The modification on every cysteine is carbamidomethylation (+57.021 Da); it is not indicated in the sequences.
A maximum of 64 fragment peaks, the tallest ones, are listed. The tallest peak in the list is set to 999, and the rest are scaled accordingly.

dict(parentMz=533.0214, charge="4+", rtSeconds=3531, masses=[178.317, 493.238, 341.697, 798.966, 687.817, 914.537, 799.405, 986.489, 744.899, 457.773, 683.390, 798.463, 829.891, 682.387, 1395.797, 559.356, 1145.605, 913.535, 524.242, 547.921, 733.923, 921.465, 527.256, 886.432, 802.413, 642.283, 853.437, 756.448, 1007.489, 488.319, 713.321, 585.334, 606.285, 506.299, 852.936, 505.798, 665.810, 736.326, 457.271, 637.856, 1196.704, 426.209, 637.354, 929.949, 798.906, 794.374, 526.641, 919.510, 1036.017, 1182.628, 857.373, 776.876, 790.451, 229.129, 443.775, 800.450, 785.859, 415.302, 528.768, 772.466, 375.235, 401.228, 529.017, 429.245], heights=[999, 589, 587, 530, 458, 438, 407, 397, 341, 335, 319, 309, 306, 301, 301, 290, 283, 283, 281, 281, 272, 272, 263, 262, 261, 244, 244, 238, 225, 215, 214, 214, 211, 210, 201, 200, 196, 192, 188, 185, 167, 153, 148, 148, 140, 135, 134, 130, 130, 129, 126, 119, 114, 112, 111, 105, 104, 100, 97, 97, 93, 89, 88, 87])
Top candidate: VDGHTDASGKEPYNVALSLR 99%
Modifications: none | Molecular formula: C91H145N27O32 | Mass error: +0.7 ppm | Backbone bonds with an ion: 16 of 19 | Observed mass: 2128.056 Da
Peak labels: 375.235 y3, 426.209 c4, 488.319 y4, 493.238 c10 2+, 524.242 b15 3+, 527.256 c5, 528.768 precursor-NH3 4+, 529.017 precursor-NH3 4+ isotope, 547.921 b16 3+, 559.356 y5, 606.285 c12 2+, 637.354 z11 2+, 637.856 z11 2+ isotope, 642.283 c6, 687.817 c13 2+, 713.321 c7, 736.326 b14 2+, 744.899 z14 2+, 756.448 z7, 772.466 y7, 785.859 b15 2+, 794.374 c15 2+, 802.413 z15 2+, 829.891 c16 2+, 852.936 z16 2+, 853.437 z16 2+ isotope, 857.373 c9, 886.432 c17 2+, 919.510 z8, 921.465 z17 2+, 929.949 c18 2+, 986.489 c19 2+, 1007.489 z19 2+, 1145.605 z10

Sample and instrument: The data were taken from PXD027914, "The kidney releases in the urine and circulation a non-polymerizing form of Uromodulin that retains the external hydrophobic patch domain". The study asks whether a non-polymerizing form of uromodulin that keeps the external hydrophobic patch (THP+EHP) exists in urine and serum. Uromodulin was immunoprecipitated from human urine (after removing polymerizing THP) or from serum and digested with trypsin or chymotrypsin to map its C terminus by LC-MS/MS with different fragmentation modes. Conditions of this sample: organism: Homo sapiens; method: Orbitrap Fusion Lumos, trypsin digest, EThcD. Proteolysis: trypsin. The method of fragmentation was EThcD.